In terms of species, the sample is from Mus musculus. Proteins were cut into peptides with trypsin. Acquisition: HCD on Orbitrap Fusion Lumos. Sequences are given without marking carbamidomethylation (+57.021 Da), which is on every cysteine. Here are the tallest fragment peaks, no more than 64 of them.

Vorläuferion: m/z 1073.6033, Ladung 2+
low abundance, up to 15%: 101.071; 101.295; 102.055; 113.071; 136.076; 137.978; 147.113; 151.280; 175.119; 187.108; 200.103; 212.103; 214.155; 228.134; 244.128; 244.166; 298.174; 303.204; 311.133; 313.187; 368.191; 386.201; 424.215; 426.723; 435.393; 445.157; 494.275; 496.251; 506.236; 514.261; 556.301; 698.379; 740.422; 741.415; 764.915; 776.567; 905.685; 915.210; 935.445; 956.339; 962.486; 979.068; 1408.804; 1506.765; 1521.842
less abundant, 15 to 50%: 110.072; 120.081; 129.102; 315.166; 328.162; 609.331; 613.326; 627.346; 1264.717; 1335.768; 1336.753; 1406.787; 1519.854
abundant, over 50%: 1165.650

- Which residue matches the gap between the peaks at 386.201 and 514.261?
  The step is 128.060; glutamine (Q) has residue mass 128.059 and matches it.

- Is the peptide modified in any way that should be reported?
  No.

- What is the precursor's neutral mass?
  Applying (m/z − 1.00728) × 2 yields 2145.192 Da.

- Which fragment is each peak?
  1165.650 -> b12, 1406.787 -> y13, 1264.717 -> y11, 1335.768 -> y12, 1519.854 -> y14, 110.072 -> H immonium, 315.166 -> b3, 627.346 -> b6, 328.162 -> internal QAQ, 609.331 -> b6-H2O, 386.201 -> b4, 175.119 -> y1, 556.301 -> y4, 101.071 -> Q immonium, 313.187 -> internal AQL, 187.108 -> b2, 740.422 -> b7, 228.134 -> internal VQ, 200.103 -> internal QA, 514.261 -> b5, 368.191 -> b4-H2O, 298.174 -> internal PSL, 496.251 -> b5-H2O

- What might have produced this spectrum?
  SVQAQLLAAVPSLALQHMLR, probability 0.90

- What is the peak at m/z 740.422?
  The signal at m/z 740.422 corresponds to b7, namely the first 7 residues (SVQAQLL), charge 1+.

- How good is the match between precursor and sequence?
  Error in ppm: -8.0 (calculated m/z 1073.6119).

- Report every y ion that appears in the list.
  y1, y4, y11, y12, y13 and y14.

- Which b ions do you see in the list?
  b2, b3, b4, b5, b6, b7 and b12.